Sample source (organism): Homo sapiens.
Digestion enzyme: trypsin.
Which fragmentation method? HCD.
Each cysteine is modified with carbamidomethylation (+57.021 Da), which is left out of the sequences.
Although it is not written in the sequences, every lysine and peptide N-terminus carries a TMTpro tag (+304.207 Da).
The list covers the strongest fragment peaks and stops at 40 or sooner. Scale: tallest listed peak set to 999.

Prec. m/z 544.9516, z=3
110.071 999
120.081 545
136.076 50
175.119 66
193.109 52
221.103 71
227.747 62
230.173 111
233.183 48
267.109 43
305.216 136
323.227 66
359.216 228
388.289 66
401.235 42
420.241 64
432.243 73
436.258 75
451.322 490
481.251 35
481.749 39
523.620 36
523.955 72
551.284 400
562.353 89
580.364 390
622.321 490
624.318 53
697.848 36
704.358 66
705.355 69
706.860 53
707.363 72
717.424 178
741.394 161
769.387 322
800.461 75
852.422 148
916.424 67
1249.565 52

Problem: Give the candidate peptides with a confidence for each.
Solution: MDAFM[Oxidation]HEK
Conf.: very high, 99%
Competing matches: none found

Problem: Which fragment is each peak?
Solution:
- 110.071: imm(H)
- 120.081: imm(F)
- 267.109: int. HE
- 305.216: intact tag
- 359.216: y3^2
- 436.258: b1
- 451.322: y1
- 523.620: precursor-CH4SO^3
- 551.284: b2
- 562.353: y2-H2O
- 580.364: y2
- 622.321: b3
- 717.424: y3
- 741.394: a4
- 769.387: b4
- 800.461: y4-CH4SO
- 852.422: b5-CH4SO
- 916.424: b5